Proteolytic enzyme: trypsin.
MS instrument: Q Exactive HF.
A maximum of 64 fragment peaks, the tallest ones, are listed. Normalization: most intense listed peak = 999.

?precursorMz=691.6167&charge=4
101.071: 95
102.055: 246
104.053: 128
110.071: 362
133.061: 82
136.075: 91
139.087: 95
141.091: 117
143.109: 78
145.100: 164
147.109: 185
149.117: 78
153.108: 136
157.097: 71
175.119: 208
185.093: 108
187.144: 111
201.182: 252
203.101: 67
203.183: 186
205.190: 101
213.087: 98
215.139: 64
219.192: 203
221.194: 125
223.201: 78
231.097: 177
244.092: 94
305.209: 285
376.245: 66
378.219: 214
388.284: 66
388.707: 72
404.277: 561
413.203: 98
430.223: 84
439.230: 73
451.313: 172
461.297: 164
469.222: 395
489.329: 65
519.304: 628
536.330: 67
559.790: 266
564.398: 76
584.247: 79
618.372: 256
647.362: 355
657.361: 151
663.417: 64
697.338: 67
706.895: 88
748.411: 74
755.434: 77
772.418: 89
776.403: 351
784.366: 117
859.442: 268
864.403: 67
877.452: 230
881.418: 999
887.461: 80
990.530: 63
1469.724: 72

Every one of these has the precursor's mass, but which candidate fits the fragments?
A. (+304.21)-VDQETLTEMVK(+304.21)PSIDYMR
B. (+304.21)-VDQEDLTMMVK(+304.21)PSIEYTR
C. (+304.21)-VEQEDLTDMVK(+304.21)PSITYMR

A, (+304.21)-VDQETLTEMVK(+304.21)PSIDYMR.

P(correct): 99%
Peaks accounted for:
- 101.07: imm Q
- 102.06: imm E
- 104.05: imm M
- 136.08: imm Y
- 157.10: int. PS-CO
- 175.12: y1
- 185.09: int. PS
- 187.14: int. TL-CO
- 203.10: int. ET-CO
- 213.09: int. ET-H2O
- 215.14: int. TL
- 231.10: int. ET
- 244.09: int. DQ
- 404.28: b1
- 413.20: int. PSID
- 469.22: y3
- 519.30: b2
- 584.25: y4
- 647.36: b3
- 657.36: y8++
- 663.42: int. MVK(+304.21)
- 697.34: y5
- 706.90: y9++
- 748.41: a4
- 772.42: y10++
- 776.40: b4
- 784.37: y6
- 859.44: b5-H2O
- 864.40: y7-NH3
- 877.45: b5
- 881.42: y7
- 887.46: y12++
- 990.53: b6